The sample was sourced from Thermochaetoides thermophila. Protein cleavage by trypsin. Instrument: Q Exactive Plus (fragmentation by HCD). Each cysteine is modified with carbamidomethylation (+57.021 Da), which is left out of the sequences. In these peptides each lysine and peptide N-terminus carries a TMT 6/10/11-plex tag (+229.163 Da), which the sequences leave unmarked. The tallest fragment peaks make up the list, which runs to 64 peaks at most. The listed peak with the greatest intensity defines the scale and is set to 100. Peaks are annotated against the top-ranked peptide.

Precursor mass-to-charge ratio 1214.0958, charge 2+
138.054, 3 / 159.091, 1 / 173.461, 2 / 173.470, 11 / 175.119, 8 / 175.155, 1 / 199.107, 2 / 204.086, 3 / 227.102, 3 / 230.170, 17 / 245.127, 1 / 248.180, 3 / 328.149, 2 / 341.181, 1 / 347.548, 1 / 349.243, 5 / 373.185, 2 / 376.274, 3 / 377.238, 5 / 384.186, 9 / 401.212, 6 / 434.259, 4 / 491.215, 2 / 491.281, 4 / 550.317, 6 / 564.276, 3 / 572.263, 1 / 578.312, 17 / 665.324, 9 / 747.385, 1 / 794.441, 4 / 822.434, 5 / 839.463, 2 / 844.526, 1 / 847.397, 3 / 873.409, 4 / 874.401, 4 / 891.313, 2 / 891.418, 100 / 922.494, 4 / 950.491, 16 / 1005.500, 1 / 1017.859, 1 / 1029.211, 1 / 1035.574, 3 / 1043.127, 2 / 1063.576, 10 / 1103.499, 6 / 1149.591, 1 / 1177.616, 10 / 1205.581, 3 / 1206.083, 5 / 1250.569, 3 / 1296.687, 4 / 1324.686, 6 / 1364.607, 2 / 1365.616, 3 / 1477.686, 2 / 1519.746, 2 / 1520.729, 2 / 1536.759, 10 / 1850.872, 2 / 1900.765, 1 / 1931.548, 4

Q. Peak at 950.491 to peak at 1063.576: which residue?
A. Difference 113.085, in line with leucine or isoleucine (L/I) (residue mass 113.084).

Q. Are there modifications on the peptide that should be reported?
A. Modifications to report: none.

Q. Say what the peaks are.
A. {"175.119": "y1 +R", "401.212": "y3 +PE", "564.276": "y4 +Y", "665.324": "y5 +T", "891.418": "y7 +PE", "1103.499": "y9 +PD", "1250.569": "y10 +F", "1364.607": "y11 +N", "1477.686": "y12 +I", "377.238": "b1 +F", "434.259": "b2 +G", "491.281": "b3 +G", "578.312": "b4 +S", "822.434": "b6 +PF", "950.491": "b7 +Q", "1063.576": "b8 +I", "1177.616": "b9 +N", "1324.686": "b10 +F", "1536.759": "b12 +PD", "384.186": "y3-17", "873.409": "y7-18", "1519.746": "b12-17", "349.243": "a1", "550.317": "a4", "794.441": "a6", "922.494": "a7", "1035.574": "a8", "1296.687": "a10", "1205.581": "prec-17^2+", "199.107": "PE-28 internal", "227.102": "PE internal", "245.127": "PF internal", "328.149": "PET internal", "373.185": "PFQ internal", "491.215": "PETY internal", "747.385": "PFQINF internal", "230.170": "cleaved tag", "1206.083": "prec-17^2+ M+1", "1365.616": "y11 M+1"}

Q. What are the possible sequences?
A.
  FGGSPFQINFPDPETYPER | 0.99

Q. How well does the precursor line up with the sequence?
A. Calculated m/z: 1214.0946; error: +1.0 ppm.

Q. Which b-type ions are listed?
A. b1, b2, b3, b4, b6, b7, b8, b9, b10 and b12.